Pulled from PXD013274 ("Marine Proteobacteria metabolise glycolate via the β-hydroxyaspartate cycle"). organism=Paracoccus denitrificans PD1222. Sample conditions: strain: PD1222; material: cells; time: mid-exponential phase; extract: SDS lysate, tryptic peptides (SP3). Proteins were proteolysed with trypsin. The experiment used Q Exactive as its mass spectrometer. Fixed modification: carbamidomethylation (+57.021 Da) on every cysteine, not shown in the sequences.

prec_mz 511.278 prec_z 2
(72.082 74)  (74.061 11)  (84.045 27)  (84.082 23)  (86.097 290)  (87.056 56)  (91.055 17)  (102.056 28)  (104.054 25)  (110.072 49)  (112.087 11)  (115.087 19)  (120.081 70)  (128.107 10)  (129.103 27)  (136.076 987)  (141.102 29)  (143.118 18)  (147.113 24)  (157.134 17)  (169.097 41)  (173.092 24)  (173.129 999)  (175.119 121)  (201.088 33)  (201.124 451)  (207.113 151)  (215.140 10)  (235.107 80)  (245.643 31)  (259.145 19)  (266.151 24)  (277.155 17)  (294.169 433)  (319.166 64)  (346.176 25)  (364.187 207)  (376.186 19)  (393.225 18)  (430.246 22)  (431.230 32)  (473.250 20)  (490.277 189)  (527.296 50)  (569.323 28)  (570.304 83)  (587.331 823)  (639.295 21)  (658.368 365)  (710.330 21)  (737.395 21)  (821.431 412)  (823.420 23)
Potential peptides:
  SLYAPPAFR (99%)
Protein match: Nitrite/sulfite reductase, hemoprotein beta-component, ferrodoxin domain protein (Pden_0655, A1AZS3) | Protein's organism: Paracoccus denitrificans | Residues the ladder does not order: S1-L2, A7-F8
Fragment annotation: 175.119 [y1 +R], 393.225 [y3 +AF], 490.277 [y4 +P], 245.643 [y4²⁺], 587.331 [y5 +P], 294.169 [y5²⁺], 658.368 [y6 +A], 821.431 [y7 +Y], 201.124 [b2 +SL], 364.187 [b3 +Y], 473.250 [y4-NH3], 570.304 [y5-NH3], 346.176 [b3-H2O], 173.129 [a2], 141.102 [internal-AP-CO], 169.097 [internal-AP], 207.113 [internal-YA-CO], 235.107 [internal-YA], 266.151 [internal-APP], 277.155 [internal-LY], 86.097 [Imm-L/I], 112.087 [Imm-R-NH3], 120.081 [Imm-F], 136.076 [Imm-Y]